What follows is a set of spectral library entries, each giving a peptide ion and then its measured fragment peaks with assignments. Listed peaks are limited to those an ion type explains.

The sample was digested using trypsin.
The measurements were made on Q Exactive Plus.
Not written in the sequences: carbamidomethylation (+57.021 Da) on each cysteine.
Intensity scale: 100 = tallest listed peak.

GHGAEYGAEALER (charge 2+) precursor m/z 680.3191
110.071 10 imm H
167.092 15 a2
175.119 41 y1
195.087 100 b2
252.109 30 b3
323.146 10 b4
452.189 7 b5
745.381 33 y7
908.440 24 y8
1108.525 24 y10
1165.552 92 y11
Conf.: 0.99